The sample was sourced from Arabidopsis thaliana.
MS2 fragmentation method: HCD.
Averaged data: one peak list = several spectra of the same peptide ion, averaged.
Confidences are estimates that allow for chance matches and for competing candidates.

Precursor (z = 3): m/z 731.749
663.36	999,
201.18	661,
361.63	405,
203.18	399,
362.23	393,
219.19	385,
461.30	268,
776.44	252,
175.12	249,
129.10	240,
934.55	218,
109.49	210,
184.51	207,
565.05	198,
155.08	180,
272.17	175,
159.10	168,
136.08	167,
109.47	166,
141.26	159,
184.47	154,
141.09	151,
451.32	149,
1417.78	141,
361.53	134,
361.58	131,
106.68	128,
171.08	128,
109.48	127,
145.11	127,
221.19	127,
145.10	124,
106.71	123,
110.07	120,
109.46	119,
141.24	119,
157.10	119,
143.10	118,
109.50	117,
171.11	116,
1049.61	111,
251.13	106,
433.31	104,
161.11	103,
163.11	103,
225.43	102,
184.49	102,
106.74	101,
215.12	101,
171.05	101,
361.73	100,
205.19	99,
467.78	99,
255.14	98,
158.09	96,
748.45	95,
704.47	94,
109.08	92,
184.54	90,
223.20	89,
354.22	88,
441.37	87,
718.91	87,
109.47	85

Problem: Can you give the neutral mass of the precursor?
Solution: 2192.225 Da, from (m/z − 1.00728) × 3.

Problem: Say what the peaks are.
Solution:
y1: 175.12
y2: 272.17
y3: 704.47
y5: 934.55
y5^2: 467.78
y10: 1417.78
b1: 362.23
b2: 461.30
b4: 663.36
b5: 776.44
y1-NH3: 158.09
y2-NH3: 255.14
a2: 433.31
a5: 748.45

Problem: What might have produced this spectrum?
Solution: (+304.21)-GVSDLPGLTDTEK(+304.21)PR
Match probability: 99%

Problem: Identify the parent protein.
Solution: Small ribosomal subunit protein eS6y (RPS6B, P51430), residues 119 to 133.

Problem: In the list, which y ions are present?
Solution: y1, y2, y3, y5 and y10.

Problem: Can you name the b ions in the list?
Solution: b1, b2, b4 and b5.

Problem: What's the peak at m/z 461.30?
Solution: That's b2 at m/z 461.30, in other words the first 2 residues (GV), charge 1+.